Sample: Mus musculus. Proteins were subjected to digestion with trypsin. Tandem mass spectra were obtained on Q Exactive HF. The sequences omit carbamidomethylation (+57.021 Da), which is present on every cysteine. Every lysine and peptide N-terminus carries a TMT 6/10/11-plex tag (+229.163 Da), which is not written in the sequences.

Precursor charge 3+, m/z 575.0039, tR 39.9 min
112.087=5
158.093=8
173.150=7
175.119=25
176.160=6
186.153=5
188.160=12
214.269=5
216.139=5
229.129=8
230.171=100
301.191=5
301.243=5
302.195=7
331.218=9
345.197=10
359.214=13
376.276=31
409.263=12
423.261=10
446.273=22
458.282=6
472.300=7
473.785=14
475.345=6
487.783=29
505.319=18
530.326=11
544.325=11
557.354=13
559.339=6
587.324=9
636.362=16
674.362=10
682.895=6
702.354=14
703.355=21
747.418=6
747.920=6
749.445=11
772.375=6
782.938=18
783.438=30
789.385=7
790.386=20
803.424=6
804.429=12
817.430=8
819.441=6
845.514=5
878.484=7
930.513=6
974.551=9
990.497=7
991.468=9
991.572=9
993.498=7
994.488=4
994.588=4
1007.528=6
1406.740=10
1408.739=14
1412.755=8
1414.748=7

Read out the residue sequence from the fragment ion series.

The precursor ion (m/z 575.0039, charge 3+) has a neutral mass of 1721.990 Da.

y series, C-terminal end first, starting from the mass of water plus a proton (19.018):
y1 376.276: +357.258 = K(+229.16)
y2 505.319: +129.043 = E
y3 636.362: +131.043 = M
y4 749.445: +113.083 = L/I
y5 878.484: +129.039 = E
y6 1007.528: +129.044 = E
What remains between the final y ion and the whole peptide (MH+)? 715.47 = possibly E + K(+229.16), after taking off the terminal +229.16

Reading the b ions from the N-terminus, with a proton (1.007) as the start:
b1 359.214: +358.207 = E with the terminal +229.16
b3 845.514: +486.300 = possibly E + K(+229.16)
b4 974.551: +129.037 = E

Across the two ladders, b 359.214 to the complement of y 1007.528: 357.26 = K(+229.16)

Assigned peptide EKEELMEK, theoretical mass 1721.984 Da. Telling L from I takes more than these masses.

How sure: confident, 99%
Marked peaks: y1+ = 376.276 | y2+ = 505.319 | y3+ = 636.362 | y4+ = 749.445 | y5+ = 878.484 | y6+ = 1007.528 | y7++ = 682.895 | b1+ = 359.214 | b3+ = 845.514 | b3++ = 423.261 | b4+ = 974.551 | b4++ = 487.783 | b5++ = 544.325 | b7++ = 674.362 | y6-NH3+ = 990.497 | a1+ = 331.218 | intact tag = 230.171